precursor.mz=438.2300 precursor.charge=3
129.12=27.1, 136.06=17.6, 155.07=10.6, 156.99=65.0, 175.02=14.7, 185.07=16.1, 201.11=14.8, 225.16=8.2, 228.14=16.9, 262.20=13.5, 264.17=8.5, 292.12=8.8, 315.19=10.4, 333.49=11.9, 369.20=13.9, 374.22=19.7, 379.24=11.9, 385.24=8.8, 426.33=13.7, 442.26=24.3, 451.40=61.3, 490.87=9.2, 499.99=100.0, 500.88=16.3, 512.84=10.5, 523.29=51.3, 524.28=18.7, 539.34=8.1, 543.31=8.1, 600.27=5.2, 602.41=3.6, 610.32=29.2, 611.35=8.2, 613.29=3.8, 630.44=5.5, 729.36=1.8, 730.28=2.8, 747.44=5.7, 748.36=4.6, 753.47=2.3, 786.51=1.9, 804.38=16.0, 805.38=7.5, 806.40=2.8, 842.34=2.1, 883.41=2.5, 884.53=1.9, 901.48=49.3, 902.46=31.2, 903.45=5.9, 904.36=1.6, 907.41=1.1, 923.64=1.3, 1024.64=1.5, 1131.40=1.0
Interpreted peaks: 156.99 y1-H2O, 175.02 y1, 185.07 y3++, 228.14 b3, 262.20 y5++, 315.19 b4, 333.49 y10+++, 369.20 y3, 374.22 y7++, 426.33 y4, 442.26 y9-H2O++, 451.40 y9++, 490.87 y10-H2O++, 499.99 y10++, 523.29 y5, 524.28 y5 iso1, 543.31 y11++, 600.27 y12++, 610.32 y6, 611.35 y6 iso1, 730.28 y7-NH3, 747.44 y7, 804.38 y8, 805.38 y8 iso1, 883.41 y9-H2O, 901.48 y9, 902.46 y9 iso1
ID: GGLSPPGHSPGPPR
Chance of being right: 0.99
Monoisotopic mass: 1311.6684 Da | Error: -0.2 ppm | Intensity explained: 76% | Cleavages seen: 11 of 13 | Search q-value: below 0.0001 | From protein: Potassium/sodium hyperpolarization-activated cyclic nucleotide-gated channel 4 (Hcn4, O70507) | Residues: 1023-1036 | Species: Mus musculus | Stretches of unproven order: none

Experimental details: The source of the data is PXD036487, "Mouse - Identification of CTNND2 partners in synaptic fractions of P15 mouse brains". organism=Mus musculus. The sample: strain: Swiss; material: brain synaptic membrane fraction; time: postnatal day 15. Digestion enzyme: trypsin. Fragmentation: HCD; instrument: Orbitrap Fusion. Low-resolution MS/MS; allow 0.5 m/z on fragment masses.